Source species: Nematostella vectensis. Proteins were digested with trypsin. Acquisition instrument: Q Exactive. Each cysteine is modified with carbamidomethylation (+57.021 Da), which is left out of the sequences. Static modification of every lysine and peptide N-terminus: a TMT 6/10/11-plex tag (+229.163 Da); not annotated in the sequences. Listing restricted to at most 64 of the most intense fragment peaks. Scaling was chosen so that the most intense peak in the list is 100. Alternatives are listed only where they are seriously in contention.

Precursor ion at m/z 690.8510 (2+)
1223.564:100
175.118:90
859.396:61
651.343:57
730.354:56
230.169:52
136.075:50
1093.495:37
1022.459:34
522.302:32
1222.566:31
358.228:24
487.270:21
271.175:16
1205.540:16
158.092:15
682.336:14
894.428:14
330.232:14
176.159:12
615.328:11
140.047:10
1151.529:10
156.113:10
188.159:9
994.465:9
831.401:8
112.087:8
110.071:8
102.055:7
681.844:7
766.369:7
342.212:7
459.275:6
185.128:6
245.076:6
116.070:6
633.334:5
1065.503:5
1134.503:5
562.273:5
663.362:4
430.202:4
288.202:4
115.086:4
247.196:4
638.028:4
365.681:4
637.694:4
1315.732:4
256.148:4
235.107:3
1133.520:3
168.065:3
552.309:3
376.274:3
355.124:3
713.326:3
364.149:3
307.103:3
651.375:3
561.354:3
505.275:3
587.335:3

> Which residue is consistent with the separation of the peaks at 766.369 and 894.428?
Gap: 128.059 | Match: glutamine (Q) | Residue mass: 128.059

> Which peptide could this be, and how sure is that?
QEQDEYALR
Reliability: secure
Other possibilities: none

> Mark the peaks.
102.06 [imm E], 112.09 [imm R-NH3], 136.08 [imm Y], 158.09 [y(1)-NH3+], 175.12 [y(1)+], 185.13 [AL internal], 230.17 [whole tag], 235.11 [YA internal], 245.08 [DE internal], 271.18 [y(2)-NH3+], 288.20 [y(2)+], 330.23 [a(1)+], 342.21 [y(3)-NH3+], 358.23 [b(1)+], 364.15 [EYA internal], 459.28 [a(2)+], 487.27 [b(2)+], 505.28 [y(4)-NH3+], 522.30 [y(4)+], 587.34 [a(3)+], 615.33 [b(3)+], 633.33 [y(5)-H2O+], 651.34 [y(5)+], 681.84 [prec-H2O++], 682.34 [prec-NH3++], 713.33 [b(4)-NH3+], 730.35 [b(4)+], 766.37 [y(6)+], 831.40 [a(5)+], 859.40 [b(5)+], 894.43 [y(7)+], 994.47 [a(6)+], 1022.46 [b(6)+], 1065.50 [a(7)+], 1093.50 [b(7)+]

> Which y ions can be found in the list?
y1, y2, y4, y5, y6 and y7.